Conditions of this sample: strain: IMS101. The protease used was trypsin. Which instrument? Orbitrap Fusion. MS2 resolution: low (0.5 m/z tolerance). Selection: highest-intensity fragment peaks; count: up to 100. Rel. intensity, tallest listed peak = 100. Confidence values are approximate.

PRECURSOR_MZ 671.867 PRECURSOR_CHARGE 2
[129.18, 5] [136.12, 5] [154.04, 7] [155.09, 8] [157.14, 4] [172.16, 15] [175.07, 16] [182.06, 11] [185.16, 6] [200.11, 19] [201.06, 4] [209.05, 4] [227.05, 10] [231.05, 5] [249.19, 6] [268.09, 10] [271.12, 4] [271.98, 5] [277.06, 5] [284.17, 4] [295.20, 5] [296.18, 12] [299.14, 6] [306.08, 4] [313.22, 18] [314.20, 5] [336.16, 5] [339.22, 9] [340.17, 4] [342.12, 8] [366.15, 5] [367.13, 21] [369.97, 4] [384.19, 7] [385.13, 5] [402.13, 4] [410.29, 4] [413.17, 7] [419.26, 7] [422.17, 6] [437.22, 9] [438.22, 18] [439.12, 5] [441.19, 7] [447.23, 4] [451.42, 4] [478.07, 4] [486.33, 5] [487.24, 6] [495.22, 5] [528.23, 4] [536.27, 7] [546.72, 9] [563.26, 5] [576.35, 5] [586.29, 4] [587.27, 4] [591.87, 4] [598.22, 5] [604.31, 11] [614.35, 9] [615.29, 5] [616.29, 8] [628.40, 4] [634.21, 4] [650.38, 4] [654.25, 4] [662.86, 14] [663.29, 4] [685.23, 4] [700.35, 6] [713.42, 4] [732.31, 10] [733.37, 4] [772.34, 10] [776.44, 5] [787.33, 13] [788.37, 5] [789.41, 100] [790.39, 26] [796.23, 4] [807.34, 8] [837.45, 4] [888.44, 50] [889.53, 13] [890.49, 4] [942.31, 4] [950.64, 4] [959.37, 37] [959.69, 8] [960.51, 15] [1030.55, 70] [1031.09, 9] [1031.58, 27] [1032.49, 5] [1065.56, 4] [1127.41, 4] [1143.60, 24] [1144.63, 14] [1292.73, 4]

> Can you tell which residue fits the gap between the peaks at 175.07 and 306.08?
A residue mass of 131.04, that of methionine (M), matches the observed gap of 131.01.

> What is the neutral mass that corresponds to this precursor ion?
It comes to 1341.719 Da, via (m/z − 1.00728) × 2.

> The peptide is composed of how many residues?
13 residues in total.

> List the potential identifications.
QAIAAVGQGQIMR (0.99)

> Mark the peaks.
175.07 y1; 306.08 y2; 419.26 y3; 604.31 y5; 732.31 y6; 789.41 y7; 888.44 y8; 959.37 y9; 1030.55 y10; 1143.60 y11; 200.11 b2; 313.22 b3; 384.19 b4; 157.14 y1-H2O; 586.29 y5-H2O; 587.27 y5-NH3; 772.34 y7-NH3; 182.06 b2-H2O; 295.20 b3-H2O; 296.18 b3-NH3; 366.15 b4-H2O; 437.22 b5-H2O; 438.22 b5-NH3; 536.27 b6-H2O; 172.16 a2; 367.13 b4-NH3 or y6^2; 662.86 parent-H2O^2; 439.12 b5-NH3+i; 733.37 y6+i; 790.39 y7+i; 889.53 y8+i; 1144.63 y11+i

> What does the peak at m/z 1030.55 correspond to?
m/z 1030.55, ion y10, the last 10 residues (AAVGQGQIMR), charge 1+.

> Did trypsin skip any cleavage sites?
No.